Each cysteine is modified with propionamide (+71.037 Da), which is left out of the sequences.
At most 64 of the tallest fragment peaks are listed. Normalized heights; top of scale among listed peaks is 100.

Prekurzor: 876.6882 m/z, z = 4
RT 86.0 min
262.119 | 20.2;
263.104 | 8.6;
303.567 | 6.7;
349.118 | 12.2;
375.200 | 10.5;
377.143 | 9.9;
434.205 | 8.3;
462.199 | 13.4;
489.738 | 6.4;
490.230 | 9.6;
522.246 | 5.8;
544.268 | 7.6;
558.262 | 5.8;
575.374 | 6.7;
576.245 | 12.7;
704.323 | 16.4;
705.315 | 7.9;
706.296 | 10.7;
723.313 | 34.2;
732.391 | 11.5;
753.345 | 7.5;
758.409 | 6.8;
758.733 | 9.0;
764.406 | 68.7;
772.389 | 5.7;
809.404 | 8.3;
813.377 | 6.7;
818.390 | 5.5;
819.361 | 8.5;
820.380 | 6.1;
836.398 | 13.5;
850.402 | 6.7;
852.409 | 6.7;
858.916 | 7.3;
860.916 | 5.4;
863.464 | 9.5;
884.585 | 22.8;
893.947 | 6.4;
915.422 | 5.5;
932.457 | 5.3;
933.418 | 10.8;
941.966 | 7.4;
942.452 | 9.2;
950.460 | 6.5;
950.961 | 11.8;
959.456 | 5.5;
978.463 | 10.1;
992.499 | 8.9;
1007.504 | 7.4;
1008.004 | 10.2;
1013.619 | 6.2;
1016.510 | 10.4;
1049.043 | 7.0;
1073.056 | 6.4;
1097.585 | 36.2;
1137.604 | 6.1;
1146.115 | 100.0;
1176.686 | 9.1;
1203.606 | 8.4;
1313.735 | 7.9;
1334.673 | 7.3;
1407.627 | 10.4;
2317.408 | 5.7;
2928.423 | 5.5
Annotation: 575.374 (y5), 884.585 (y8), 1013.619 (y9), 1176.686 (y10), 1313.735 (y11), 863.464 (y14^2), 992.499 (y16^2), 1049.043 (y17^2), 1097.585 (y18^2), 1146.115 (y19^2), 764.406 (y19^3), 1203.606 (y20^2), 349.118 (b3), 462.199 (b4), 576.245 (b5), 723.313 (b6), 836.398 (b7), 2928.423 (b24), 1137.604 (y19-17^2), 705.315 (b6-18), 706.296 (b6-17), 818.390 (b7-18), 819.361 (b7-17), 933.418 (b8-17), 434.205 (a4), 262.119 (int(NF)), 263.104 (int(FD)), 375.200 (int(INF)), 377.143 (int(NFD)), 490.230 (int(LNFD))
Matches:
1) M[Oxidation]SNINFLNFDPPIEEFHQHYEPLVTTLIK selected as M+1 [0.50]
2) M[Oxidation]SNINFLN[Deamidated]FDPPIEEFHQHYEPLVTTLIK [0.40]
The extra dalton could be deamidation or an isotope peak.
Protein: Prenylcysteine oxidase 1 (PCYOX1, F1N2K1)
Position in protein: 324-352
Precursor neutral mass: 3502.724 Da (M+1 peak)

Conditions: Organism of origin: Bos taurus. The proteins underwent trypsin digestion. Measured on Q Exactive HF.